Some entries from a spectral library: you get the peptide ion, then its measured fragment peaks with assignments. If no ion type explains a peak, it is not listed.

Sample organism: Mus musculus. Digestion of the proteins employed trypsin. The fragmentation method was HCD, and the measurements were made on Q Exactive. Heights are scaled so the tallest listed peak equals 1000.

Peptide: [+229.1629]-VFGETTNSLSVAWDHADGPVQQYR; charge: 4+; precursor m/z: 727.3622
102.055   155 imm(E); 110.071   517 imm(H); 120.081   78 imm(F); 136.075   79 imm(Y); 159.091   341 imm(W); 159.112   212 internal SV-CO; 173.128   160 internal SL-CO; 175.119   256 y1
184.071   100 internal NS-H2O; 187.107   209 internal SV; 201.123   106 internal SL; 202.082   154 internal NS; 209.103   144 internal HA; 216.097   115 internal TN; 225.098   93 internal DH-CO; 230.170   308 cleaved tag
253.092   169 internal DH; 258.144   96 internal SVA; 301.243   154 a1; 324.129   139 internal DHA; 329.238   386 b1; 338.181   98 y2; 466.240   107 y3; 476.306   294 b2
533.326   417 b3; 585.784   218 y10++; 594.298   156 y4; 634.375   200 a4; 643.298   77 y11++; 662.369   851 b4; 735.422   77 a5; 736.335   84 y12++
745.406   245 b5-H2O; 763.416   384 b5; 771.855   128 y13++; 790.418   127 y6; 846.454   154 b6-H2O; 847.440   1000 y7; 864.464   183 b6; 864.906   109 y15++
962.466   387 y8; 978.507   99 b7; 1033.503   383 y9; 1047.528   144 b8-H2O; 1065.538   73 b8; 1170.562   215 y10; 1285.589   151 y11
Est. probability: 99%

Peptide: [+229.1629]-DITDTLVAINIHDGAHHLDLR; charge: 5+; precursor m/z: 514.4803
110.071   701 imm(H); 143.118   153 internal VA-CO; 157.133   292 internal AI-CO; 158.092   38 y1-NH3; 171.112   143 internal VA; 175.119   287 y1; 185.128   121 internal AI; 185.164   119 internal LV-CO
187.144   155 internal IT-CO; 200.139   132 internal IN-CO; 213.159   51 internal LV; 215.138   51 internal IT; 228.134   132 internal IN; 230.170   203 cleaved tag; 251.150   64 internal IH; 253.092   126 internal HD
271.176   47 y2-NH3; 284.196   40 internal LVA; 288.202   1000 y2; 299.171   118 internal AIN; 327.189   88 y5++; 345.196   274 b1; 366.176   51 internal IHD; 381.151   53 internal HDGA
403.229   56 y3; 430.285   85 a2; 458.280   256 b2; 516.312   93 y4; 517.262   46 y9++; 541.317   83 b3-H2O; 559.327   146 b3; 585.790   180 y10++
653.371   125 y5; 674.354   497 b4; 699.354   65 y12++; 699.855   72 y12++ isotope; 757.391   169 b5-H2O; 775.402   257 b5; 790.430   60 y6; 888.485   43 b6
918.488   115 y8; 1033.516   103 y9; 1170.572   46 y10; 1171.575   46 y10 isotope
Est. probability: 99%

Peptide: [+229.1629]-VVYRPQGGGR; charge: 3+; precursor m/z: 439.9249
112.087   444 imm(R-NH3); 136.076   752 imm(Y); 158.092   213 y1-NH3; 175.119   338 y1; 198.124   66 internal PQ-CO; 226.119   185 internal PQ; 230.170   377 cleaved tag; 235.144   101 internal VY-CO
263.139   58 internal VY; 277.638   73 y6-NH3++; 286.151   188 y6++; 301.243   229 a1; 329.157   84 y4-NH3; 329.239   506 b1; 346.183   473 y4; 355.688   85 y7-NH3++
374.239   148 b4++; 400.312   81 a2; 428.307   760 b2; 445.733   92 y8++; 457.215   228 y5-NH3; 474.242   216 y5; 495.267   203 y9++; 554.266   114 y6-NH3
563.376   57 a3; 571.294   1000 y6; 591.371   197 b3; 710.368   106 y7-NH3; 730.444   278 b4-NH3; 873.432   257 y8-NH3; 972.500   248 y9-NH3
Est. probability: 99%